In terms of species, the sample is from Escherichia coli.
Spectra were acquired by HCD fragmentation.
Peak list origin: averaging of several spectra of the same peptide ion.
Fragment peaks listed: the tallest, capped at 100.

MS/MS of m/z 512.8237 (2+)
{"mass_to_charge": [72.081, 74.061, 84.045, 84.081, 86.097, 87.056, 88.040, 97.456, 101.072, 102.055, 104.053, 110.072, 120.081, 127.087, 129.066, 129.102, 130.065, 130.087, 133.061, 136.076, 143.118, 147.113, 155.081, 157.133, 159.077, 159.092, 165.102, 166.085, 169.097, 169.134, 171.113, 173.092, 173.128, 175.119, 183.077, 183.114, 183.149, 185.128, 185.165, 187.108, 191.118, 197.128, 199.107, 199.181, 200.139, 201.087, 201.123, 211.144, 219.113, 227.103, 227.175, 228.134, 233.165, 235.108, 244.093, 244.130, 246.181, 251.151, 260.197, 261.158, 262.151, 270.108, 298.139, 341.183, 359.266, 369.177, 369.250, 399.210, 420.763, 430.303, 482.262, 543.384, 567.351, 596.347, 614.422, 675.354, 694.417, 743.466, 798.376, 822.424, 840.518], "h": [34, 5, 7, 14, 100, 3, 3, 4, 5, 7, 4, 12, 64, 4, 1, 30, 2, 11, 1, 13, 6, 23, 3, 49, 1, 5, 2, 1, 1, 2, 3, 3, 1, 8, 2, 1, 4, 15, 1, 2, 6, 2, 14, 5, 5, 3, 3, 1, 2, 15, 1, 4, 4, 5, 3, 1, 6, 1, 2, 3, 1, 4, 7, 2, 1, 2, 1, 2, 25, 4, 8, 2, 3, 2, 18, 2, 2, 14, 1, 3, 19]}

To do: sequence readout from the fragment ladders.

From precursor m/z 512.8237 and charge 2+, the neutral mass comes to 1023.633 Da.

y series, read from the C-terminus, starting from water plus a proton (19.018):
y1 147.113: +128.095 = K
y2 246.181: +99.068 = V
y3 359.266: +113.085 = L/I
y4 430.303: +71.037 = A
y5 543.384: +113.081 = L/I
y6 614.422: +71.038 = A
y7 743.466: +129.044 = E
y8 840.518: +97.052 = P
Gap between the last y ion and the whole peptide (MH+): 184.12 = possibly A + L/I (order not shown)

The b series goes from the N-terminus, and its starting value is a proton (1.007):
b2 185.128: +184.121 = possibly A + L/I (order not shown)
b 482.262: +297.134 = a stretch of undetermined residues

Reading, N- to C-terminus: [184.121 Da]PEALALVK (unresolved stretches are given as masses). Read L as L or I.

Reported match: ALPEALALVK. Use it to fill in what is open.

184.121: AL, 184.121 by calculation
The whole peptide comes to 1023.633 Da, against 1023.633 measured.

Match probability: 99%
Assigned peaks: y1 (147.113) | y2 (246.181) | y3 (359.266) | y4 (430.303) | y5 (543.384) | y6 (614.422) | y7 (743.466) | y8 (840.518) | y8(2+) (420.763) | b2 (185.128) | b5 (482.262) | y1-H2O (129.102) | y1-NH3 (130.087) | a2 (157.133) | internal EA-CO (173.092) | internal EA-H2O (183.077) | internal LP-CO (183.149) | internal PE-CO (199.107) | internal EA (201.087) | internal LP (211.144) | internal PE (227.103) | internal PEA (298.139) | internal ALAL (369.250) | imm V (72.081) | imm E-H2O (84.045) | imm K-NH3 (84.081) | imm L/I (86.097) | imm E (102.055)